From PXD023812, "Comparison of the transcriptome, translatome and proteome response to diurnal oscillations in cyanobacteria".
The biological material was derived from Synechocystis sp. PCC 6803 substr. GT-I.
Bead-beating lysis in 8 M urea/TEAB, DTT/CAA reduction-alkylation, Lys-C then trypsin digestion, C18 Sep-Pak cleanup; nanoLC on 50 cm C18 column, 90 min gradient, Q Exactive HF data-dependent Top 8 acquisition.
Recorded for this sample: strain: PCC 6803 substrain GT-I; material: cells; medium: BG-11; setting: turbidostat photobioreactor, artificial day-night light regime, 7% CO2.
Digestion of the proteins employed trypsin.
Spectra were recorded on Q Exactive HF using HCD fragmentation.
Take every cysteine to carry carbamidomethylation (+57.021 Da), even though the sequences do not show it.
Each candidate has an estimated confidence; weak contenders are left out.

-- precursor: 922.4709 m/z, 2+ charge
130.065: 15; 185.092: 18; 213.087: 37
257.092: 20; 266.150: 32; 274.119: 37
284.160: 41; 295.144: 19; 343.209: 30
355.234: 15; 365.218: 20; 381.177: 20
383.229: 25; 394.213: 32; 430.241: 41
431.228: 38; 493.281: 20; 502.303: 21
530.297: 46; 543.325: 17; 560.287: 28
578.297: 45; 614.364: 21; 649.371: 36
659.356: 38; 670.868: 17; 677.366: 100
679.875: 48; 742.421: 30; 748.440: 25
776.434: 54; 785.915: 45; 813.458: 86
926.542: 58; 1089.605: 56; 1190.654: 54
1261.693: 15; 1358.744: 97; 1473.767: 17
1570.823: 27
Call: WSPDPATYIAQALSPAR
Confidence: 0.99
Molecular formula: C84H126N22O25; Mass error: +0.4 ppm; Bonds covered: 13 of 16; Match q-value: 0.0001; Protein match: Transcription termination/antitermination protein NusA (nusA, P72688); Position in protein: 306-322; Precursor neutral mass: 1842.927 Da; Residues whose order the peaks leave open: W1-S2, P15-R17
Peak assignments: int. SP 185.092, int. PD 213.087, b2 274.119, y3 343.209, int. PDPA 381.177, y4 430.241, y5 543.325, y6 614.364, y13-H2O^2 670.868, y13^2 679.875, y7 742.421, y15^2 785.915, y8 813.458, y9 926.542, y10 1089.605, y11 1190.654, y12 1261.693, y13 1358.744, y14 1473.767, y15 1570.823